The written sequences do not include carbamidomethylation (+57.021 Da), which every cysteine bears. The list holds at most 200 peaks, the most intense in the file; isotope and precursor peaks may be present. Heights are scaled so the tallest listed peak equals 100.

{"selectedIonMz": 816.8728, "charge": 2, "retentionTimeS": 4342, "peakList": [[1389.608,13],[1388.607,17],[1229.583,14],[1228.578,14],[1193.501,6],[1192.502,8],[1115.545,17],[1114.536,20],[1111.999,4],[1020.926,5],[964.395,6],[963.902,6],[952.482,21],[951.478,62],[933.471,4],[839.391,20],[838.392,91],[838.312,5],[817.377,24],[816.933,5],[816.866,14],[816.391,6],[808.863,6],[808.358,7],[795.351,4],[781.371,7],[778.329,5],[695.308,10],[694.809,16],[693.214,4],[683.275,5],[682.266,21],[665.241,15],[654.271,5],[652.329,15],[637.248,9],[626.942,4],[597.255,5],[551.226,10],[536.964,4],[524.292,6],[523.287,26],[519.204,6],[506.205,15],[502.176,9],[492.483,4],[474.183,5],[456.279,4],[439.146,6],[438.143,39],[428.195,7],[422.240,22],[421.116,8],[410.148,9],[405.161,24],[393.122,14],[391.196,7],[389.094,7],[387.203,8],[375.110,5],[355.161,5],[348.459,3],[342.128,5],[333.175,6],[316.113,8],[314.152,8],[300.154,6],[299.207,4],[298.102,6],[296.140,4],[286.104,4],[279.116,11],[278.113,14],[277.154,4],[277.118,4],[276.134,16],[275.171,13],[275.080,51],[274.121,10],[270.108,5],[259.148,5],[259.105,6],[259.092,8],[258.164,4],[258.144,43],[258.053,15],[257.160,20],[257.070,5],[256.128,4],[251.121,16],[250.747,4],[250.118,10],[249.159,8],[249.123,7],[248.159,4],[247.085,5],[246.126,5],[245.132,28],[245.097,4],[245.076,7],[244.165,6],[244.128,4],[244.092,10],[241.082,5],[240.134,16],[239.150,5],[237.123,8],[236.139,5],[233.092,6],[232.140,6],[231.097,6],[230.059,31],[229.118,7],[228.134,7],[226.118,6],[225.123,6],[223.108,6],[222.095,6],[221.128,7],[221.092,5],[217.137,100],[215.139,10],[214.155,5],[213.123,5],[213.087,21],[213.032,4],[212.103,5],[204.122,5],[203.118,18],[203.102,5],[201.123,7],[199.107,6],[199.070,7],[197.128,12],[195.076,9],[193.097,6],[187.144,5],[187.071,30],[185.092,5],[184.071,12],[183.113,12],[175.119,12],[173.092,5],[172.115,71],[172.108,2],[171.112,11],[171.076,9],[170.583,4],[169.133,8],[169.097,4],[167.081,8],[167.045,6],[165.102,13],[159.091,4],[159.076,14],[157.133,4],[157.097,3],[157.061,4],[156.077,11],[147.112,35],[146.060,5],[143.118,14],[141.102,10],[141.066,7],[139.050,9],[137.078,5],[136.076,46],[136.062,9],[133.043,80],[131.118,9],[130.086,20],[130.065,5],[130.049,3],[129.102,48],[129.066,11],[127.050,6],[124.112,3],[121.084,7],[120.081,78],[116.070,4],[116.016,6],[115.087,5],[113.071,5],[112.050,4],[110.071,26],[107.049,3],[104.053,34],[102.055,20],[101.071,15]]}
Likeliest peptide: MLCNYLGEETFQK
Conf.: firm
PTMs: only the fixed ones | Formula: C71H109N17O23S2 | Error: -0.8 ppm | Species: Brugia malayi | Residues the ladder does not order: M1-L2
Interpreted peaks:
y1 147.112
y2 275.171
y3 422.240
y4 523.287
y5 652.329
y6 781.371
y7 838.392
y8 951.478
y9 1114.536
y10 1228.578
y11 1388.607
y11^2+ 694.809
b2 245.132
b3 405.161
b4 519.204
b5 682.266
b6 795.351
y1-H2O 129.102
y1-NH3 130.086
y2-H2O 257.160
y2-NH3 258.144
y8-H2O 933.471
b4-NH3 502.176
b5-NH3 665.241
b6-NH3 778.329
a2 217.137
a5 654.271
precursor-NH3^2+ 808.358
precursor^2+ 816.866
LG-CO internal 143.118
GE-CO internal 159.076
LG internal 171.112
GE internal 187.071
ET-CO internal 203.102
ET-H2O internal 213.087
TF-CO internal 221.128
ET internal 231.097
EE-H2O internal 241.082
LC-CO internal 246.126
CN-CO internal 247.085
TF internal 249.123
YL-CO internal 249.159
NY-CO internal 250.118
EE internal 259.092
LC internal 274.121
CN internal 275.080
FQ internal 276.134
YL internal 277.154
NY internal 278.113
GEE-H2O internal 298.102
LGE internal 300.154
GEE internal 316.113
NYL internal 391.196
CNY internal 438.143
LCNY internal 551.226
Q immonium 101.071
E immonium 102.055
M immonium 104.053
F immonium 120.081
C(cam) immonium 133.043
Y immonium 136.076
F immonium 13C 121.084
Y immonium 13C 137.078
y2-H2O 13C 258.164
CNY internal 13C 439.146
y4 13C 524.292
b5 13C 683.275
y11^2+ 13C 695.308
precursor-NH3^2+ 13C 808.863
y7 13C 839.391
y8 13C 952.482
y9 13C 1115.545
y10 13C 1229.583
y11 13C 1389.608

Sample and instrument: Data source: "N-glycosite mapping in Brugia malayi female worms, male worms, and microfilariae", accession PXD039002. Sample origin: Brugia malayi. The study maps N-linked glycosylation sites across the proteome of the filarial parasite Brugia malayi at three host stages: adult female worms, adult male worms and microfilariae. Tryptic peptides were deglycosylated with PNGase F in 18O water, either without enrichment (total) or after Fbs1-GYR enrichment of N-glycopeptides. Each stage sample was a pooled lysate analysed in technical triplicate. Experimental condition: material: microfilariae; time: microfilariae; treatment: PNGase F deglycosylation in 18O water; extract: total tryptic peptides (no enrichment). Protein cleavage by trypsin. MS instrument: Q Exactive | fragmentation: HCD.